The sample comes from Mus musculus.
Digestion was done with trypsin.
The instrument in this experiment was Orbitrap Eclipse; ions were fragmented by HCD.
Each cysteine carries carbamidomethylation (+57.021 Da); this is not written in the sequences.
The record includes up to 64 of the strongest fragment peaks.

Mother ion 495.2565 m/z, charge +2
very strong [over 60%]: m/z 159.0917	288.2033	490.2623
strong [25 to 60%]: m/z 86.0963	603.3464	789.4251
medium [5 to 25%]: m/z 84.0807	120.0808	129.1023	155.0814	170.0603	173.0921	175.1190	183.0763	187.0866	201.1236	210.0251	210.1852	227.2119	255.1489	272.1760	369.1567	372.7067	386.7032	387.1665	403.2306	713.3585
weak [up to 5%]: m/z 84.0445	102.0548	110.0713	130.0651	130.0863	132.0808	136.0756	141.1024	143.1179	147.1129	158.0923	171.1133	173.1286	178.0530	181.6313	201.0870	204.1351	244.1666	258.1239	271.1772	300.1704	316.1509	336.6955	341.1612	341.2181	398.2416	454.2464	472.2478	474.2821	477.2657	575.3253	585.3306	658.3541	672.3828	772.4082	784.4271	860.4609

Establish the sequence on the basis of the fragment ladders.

Given a precursor m/z of 495.2565 and a charge of 2+, the neutral mass equals 988.498 Da.

Start at 19.018 (water plus a proton) and follow the y series from the C-terminus:
y1 175.1190: +156.1012 = R
y2 288.2033: +113.0843 = L/I
y3 403.2306: +115.0273 = D
y4 490.2623: +87.0317 = S
y5 603.3464: +113.0841 = L/I
y6 789.4251: +186.0787 = W
y7 860.4609: +71.0358 = A
Step from the final y ion to the whole peptide (MH+): 129.04 = E

b ladder (N-terminus first), start = proton (1.007):
b2 201.0870: +200.0797 = tentatively A + E, order unknown
b3 387.1665: +186.0795 = W

So the match is EAWISDIR, and its mass works out to 988.498 Da. The masses do not tell L from I, so that choice is not read from the ladders.

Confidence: very high, 99%
Peak labels:
175.12,y1
288.20,y2
403.23,y3
490.26,y4
603.35,y5
789.43,y6
860.46,y7
201.09,b2
387.17,b3
158.09,y1-17
271.18,y2-17
472.25,y4-18
585.33,y5-18
386.70,y6-17^2+
183.08,b2-18
369.16,b3-18
102.05,a1
173.09,a2
173.13,int IS-28
201.12,int IS
258.12,int AW
272.18,int WI-28
300.17,int WI
316.15,int ISD
84.04,immonium E-18
86.10,immonium L/I
159.09,immonium W